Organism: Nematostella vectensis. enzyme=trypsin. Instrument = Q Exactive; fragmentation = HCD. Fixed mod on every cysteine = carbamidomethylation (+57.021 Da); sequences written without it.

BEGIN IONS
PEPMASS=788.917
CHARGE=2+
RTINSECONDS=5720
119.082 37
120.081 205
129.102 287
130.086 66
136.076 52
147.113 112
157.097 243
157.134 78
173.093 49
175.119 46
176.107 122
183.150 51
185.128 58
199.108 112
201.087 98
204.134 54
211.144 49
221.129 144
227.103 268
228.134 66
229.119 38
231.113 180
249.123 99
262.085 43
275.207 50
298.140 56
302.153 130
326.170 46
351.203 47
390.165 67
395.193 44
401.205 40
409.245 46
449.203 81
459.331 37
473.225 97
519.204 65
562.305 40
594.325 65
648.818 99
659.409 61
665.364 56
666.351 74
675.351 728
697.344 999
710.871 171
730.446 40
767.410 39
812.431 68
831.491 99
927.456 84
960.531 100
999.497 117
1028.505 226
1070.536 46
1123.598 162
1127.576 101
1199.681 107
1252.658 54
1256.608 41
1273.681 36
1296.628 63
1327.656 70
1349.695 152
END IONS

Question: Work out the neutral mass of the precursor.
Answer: The neutral mass is 1575.819 Da, from (m/z − 1.00728) × 2.

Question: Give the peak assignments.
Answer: {"y1": 147.11, "y2": 275.21, "y4": 459.33, "y6": 659.41, "y7": 730.45, "y8": 831.49, "y9": 960.53, "y10": 1123.60, "y10^2+": 562.31, "y12": 1349.70, "y12^2+": 675.35, "y13^2+": 710.87, "b1": 157.10, "b2": 228.13, "y1-17": 130.09, "y12-18^2+": 666.35, "a1": 129.10, "internal APE": 298.14, "internal PEY": 390.17, "Imm-Y": 136.08}

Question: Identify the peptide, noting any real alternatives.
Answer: [Carbamyl]-LAPEYETAAEALKK - 0.85; or something unlisted - 0.15

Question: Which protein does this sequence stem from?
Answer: Protein disulfide-isomerase (NEMVEDRAFT_v1g218982, A7SXD7), residues 53 to 66.

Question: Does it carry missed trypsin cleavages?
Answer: Yes; the enzyme missed 1, after K13.

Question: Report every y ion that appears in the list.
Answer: y1, y2, y4, y6, y7, y8, y9, y10, y12 and y13.